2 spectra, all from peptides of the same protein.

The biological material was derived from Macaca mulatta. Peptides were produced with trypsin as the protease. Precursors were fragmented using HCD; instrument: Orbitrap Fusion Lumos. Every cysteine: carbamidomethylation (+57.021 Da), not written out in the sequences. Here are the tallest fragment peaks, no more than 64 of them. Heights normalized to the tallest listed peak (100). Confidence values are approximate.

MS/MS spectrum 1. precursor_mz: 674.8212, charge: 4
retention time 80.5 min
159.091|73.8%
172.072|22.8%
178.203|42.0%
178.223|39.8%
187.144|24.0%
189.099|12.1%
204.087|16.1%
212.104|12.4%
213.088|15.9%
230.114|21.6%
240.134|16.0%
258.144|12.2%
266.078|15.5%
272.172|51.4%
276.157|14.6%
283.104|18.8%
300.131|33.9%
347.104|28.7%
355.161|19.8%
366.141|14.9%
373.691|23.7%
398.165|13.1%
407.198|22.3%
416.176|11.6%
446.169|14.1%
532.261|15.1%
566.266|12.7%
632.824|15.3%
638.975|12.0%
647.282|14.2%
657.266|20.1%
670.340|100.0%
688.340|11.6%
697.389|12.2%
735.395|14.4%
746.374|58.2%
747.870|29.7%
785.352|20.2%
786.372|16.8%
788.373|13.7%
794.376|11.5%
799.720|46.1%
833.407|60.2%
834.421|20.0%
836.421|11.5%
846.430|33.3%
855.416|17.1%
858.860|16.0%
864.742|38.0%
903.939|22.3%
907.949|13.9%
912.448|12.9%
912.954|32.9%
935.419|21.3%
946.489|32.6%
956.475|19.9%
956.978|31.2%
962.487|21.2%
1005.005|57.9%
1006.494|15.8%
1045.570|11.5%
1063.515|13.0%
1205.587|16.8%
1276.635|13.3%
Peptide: NGQWSDPPKCLHACVISPEIMEK
How sure: confident
Peak assignments:
159.091 Imm-W
172.072 b2
213.088 internal-DP
258.144 y2-H2O
276.157 y2
283.104 b3-NH3
300.131 b3
373.691 y6^2+
407.198 y3
670.340 y17^3+
746.374 y6
799.720 y20^3+
833.407 y7
907.949 y15^2+
946.489 y8
956.475 y16^2+
956.978 y16^2+ isotope
1005.005 y17^2+
1045.570 y9
1205.587 y10
1276.635 y11

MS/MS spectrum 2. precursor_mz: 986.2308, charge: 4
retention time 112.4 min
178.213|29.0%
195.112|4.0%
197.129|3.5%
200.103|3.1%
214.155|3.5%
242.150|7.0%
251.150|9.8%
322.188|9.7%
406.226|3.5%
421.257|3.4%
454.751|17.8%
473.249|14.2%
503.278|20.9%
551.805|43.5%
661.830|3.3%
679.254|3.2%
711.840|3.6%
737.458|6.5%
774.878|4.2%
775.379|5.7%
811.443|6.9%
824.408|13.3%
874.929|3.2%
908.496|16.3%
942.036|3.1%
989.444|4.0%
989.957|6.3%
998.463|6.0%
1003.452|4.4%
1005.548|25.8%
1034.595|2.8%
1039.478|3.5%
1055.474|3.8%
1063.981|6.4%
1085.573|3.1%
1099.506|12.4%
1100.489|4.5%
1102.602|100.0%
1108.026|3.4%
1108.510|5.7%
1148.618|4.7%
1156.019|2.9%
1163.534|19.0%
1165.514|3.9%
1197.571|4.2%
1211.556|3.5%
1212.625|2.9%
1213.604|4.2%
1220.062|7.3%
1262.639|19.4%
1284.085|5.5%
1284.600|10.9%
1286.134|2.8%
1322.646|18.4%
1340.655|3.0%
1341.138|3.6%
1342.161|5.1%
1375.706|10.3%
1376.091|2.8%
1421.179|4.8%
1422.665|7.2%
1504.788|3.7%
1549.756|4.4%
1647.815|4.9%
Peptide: LHAVCINGRWDPEVTCSMAQIQLCPPPPQIPNSR
How sure: confident
Peak assignments:
195.112 internal-PP
200.103 internal-AQ
214.155 internal-QI-CO
242.150 internal-QI
251.150 b2
322.188 b3
406.226 y7^2+
421.257 b4
454.751 y8^2+
473.249 y4
503.278 y9^2+
551.805 y10^2+
661.830 b11^2+
774.878 b13^2+
775.379 b13^2+ isotope
811.443 y7
824.408 b14^2+
874.929 b15^2+
908.496 y8
989.444 b17-H2O^2+
989.957 b17-NH3^2+
998.463 b17^2+
1005.548 y9
1055.474 b18-NH3^2+
1063.981 b18^2+
1085.573 y10-NH3
1099.506 b19^2+
1102.602 y10
1163.534 b20^2+
1211.556 b21-NH3^2+
1220.062 b21^2+
1262.639 y11
1284.085 b22^2+
1322.646 b11
1340.655 b23^2+
1375.706 y12
1647.815 b14

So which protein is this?
Complement factor H (CFH, H9H3P6).

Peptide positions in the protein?
LHAVCINGRWDPEVTCSMAQIQLCPPPPQIPNSR (788-821), NGQWSDPPKCLHACVISPEIMEK (1154-1176).

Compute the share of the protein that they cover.
57 of 1235 amino acid residues (5%).